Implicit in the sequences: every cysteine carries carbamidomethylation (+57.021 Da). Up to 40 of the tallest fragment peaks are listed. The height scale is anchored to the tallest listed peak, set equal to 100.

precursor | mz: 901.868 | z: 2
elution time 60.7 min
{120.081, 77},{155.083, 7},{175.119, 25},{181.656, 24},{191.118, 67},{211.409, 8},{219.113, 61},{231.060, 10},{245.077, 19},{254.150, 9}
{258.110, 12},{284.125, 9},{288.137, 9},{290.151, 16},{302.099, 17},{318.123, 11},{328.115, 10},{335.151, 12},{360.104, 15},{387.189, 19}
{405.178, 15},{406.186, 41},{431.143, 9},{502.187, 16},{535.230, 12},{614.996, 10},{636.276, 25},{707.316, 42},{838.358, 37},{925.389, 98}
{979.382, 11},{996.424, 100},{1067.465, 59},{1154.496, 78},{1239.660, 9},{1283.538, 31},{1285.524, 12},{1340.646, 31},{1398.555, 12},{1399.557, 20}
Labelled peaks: y1+ = 175.119 | y2+ = 335.151 | y3+ = 406.186 | y4+ = 535.230 | y5+ = 636.276 | y6+ = 707.316 | y7+ = 838.358 | y8+ = 925.389 | y9+ = 996.424 | y10+ = 1067.465 | y11+ = 1154.496 | y12+ = 1283.538 | y13+ = 1398.555 | b2+ = 219.113 | b3+ = 290.151 | b4+ = 405.178 | y2-NH3+ = 318.123 | a2+ = 191.118 | int. DD = 231.060 | int. DE = 245.077 | int. AAD = 258.110 | int. ADD = 302.099 | int. DDE = 360.104 | int. ADDE = 431.143 | Imm-F = 120.081 | y13+ 13C = 1399.557
What it could be: {"FAADDESAASMATEACR": "99%"}
Molecular formula: C71H111N21O30S2
Monoisotopic mass: 1801.7247 Da
Intensity explained: 83%
Bonds covered: 15 of 16
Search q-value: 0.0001
Neutral mass: 1801.721 Da

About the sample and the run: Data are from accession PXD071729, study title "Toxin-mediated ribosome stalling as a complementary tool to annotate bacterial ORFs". In terms of species, the sample is from Mycobacterium tuberculosis H37Rv. Cleaved with trypsin. The mass spectrometer used for acquisition was Orbitrap Eclipse.